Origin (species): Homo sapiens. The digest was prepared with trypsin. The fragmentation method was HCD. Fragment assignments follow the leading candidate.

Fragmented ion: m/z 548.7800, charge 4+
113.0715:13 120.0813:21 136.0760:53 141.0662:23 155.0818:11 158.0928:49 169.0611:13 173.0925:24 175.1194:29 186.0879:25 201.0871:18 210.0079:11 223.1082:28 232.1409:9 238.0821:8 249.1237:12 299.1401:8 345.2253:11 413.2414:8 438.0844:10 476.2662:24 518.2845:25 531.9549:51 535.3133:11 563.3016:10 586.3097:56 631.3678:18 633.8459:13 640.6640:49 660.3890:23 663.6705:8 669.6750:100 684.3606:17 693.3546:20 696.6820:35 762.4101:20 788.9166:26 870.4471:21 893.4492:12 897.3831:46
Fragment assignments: 120.0813 = imm. F | 136.0760 = imm. Y | 155.0818 = AT-18 internal | 158.0928 = a(2) | 169.0611 = b(2)-17 | 173.0925 = AT internal | 175.1194 = y(1) | 186.0879 = b(2) | 518.2845 = y(4)-17 | 531.9549 = y(14)(3+) | 535.3133 = y(4) | 586.3097 = y(15)(3+) | 631.3678 = y(5)-17 | 633.8459 = y(11)(2+) | 640.6640 = y(16)(3+) | 669.6750 = y(17)(3+) | 693.3546 = y(18)(3+) | 762.4101 = y(6)-17 | 788.9166 = y(14)-17(2+) | 870.4471 = y(15)-17(2+) | 893.4492 = y(7)-17
Best hit: NASYYGNRAATLMMLGRFR [90%]
Modifications: none; Chemical formula: C95H150N30O26S2; Cleavages seen: 8 of 18; Organism: Homo sapiens; Observed mass: 2191.091 Da